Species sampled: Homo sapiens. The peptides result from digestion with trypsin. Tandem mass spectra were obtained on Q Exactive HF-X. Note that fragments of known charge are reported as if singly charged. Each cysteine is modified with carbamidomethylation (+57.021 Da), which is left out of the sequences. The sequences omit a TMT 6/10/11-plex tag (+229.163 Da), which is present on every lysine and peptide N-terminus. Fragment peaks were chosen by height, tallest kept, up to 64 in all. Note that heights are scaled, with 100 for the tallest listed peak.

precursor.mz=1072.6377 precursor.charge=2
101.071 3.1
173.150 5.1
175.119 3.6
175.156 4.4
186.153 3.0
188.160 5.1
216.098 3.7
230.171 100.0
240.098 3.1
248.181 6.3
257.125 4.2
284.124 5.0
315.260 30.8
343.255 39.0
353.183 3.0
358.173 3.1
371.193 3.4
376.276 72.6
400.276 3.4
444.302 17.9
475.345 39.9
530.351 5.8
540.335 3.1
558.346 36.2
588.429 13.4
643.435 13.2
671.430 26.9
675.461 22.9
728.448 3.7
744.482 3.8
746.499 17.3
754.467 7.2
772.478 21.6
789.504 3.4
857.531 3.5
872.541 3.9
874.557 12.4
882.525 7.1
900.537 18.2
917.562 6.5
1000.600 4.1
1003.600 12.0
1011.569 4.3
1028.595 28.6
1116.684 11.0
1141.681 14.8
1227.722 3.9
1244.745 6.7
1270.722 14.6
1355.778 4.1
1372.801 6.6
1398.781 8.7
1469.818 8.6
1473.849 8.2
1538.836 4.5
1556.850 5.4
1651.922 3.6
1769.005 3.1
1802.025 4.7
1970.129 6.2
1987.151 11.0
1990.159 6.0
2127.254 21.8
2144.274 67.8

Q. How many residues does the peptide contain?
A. Peptide length = 15 residues.

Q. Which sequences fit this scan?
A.
* ITNLTQQLEQASIVK - 99%

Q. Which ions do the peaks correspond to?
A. 101.071 -> imm Q, 216.098 -> int TN, 230.171 -> intact tag, 257.125 -> int QQ, 315.260 -> a1, 343.255 -> b1, 353.183 -> int QLE-18, 358.173 -> int TQQ, 371.193 -> int QLE, 376.276 -> y1, 444.302 -> b2, 475.345 -> y2, 530.351 -> a3, 540.335 -> b3-18, 558.346 -> b3, 588.429 -> y3, 643.435 -> a4, 671.430 -> b4, 675.461 -> y4, 744.482 -> a5, 746.499 -> y5, 754.467 -> b5-18, 772.478 -> b5, 857.531 -> y6-17, 872.541 -> a6, 874.557 -> y6, 882.525 -> b6-18, 900.537 -> b6, 1000.600 -> a7, 1003.600 -> y7, 1011.569 -> b7-17, 1028.595 -> b7, 1116.684 -> y8, 1141.681 -> b8, 1227.722 -> y9-17, 1244.745 -> y9, 1270.722 -> b9, 1355.778 -> y10-17, 1372.801 -> y10, 1398.781 -> b10, 1469.818 -> b11, 1473.849 -> y11, 1538.836 -> b12-18, 1556.850 -> b12, 1651.922 -> b13-18, 1769.005 -> b14, 1802.025 -> y14, 2144.274 -> p

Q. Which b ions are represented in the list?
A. b1, b2, b3, b4, b5, b6, b7, b8, b9, b10, b11, b12 and b14.

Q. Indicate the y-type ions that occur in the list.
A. y1, y2, y3, y4, y5, y6, y7, y8, y9, y10, y11 and y14.

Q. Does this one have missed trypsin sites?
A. Count: 0.